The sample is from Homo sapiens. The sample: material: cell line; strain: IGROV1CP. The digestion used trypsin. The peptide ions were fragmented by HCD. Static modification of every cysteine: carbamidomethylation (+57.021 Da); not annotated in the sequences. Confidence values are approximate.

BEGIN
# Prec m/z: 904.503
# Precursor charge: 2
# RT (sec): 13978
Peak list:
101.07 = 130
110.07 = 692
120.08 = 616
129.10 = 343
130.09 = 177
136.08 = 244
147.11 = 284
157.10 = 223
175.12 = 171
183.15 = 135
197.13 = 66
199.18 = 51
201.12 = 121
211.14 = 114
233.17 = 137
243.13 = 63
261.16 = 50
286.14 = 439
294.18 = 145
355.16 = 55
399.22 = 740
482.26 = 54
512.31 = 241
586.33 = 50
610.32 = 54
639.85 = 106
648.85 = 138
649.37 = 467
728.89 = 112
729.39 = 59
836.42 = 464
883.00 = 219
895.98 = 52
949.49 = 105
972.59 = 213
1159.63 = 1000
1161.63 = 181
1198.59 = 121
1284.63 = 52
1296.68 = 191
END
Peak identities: y1 147.11, y2 294.18, y4 482.26, y5 610.32, y7 836.42, y10 1159.63, y11 2+ 648.85, b1 157.10, b2 286.14, b3 399.22, b4 512.31, b5 649.37, b8 972.59, y1-NH3 130.09, y11-H2O 2+ 639.85, a1 129.10, prec-NH3 2+ 895.98, PI-CO internal 183.15, PI internal 211.14, EL internal 243.13, PEQ internal 355.16, imm(Q) 101.07, imm(H) 110.07, imm(F) 120.08
Call: [Carbamyl]-LELLHPIIPEQSTFK [very strong]
Modifications: carbamylation on the N-terminus | Chemical formula: C84H134N20O24 | Monoisotopic mass: 1806.9880 Da | Bond coverage: 10 of 14 | Source protein: Protein SGT1 homolog (SUGT1, Q9Y2Z0) | Residues: 222-236 | Observed mass: 1806.991 Da | Stretches of unproven order: P6-I8, P9-E10, S12-T13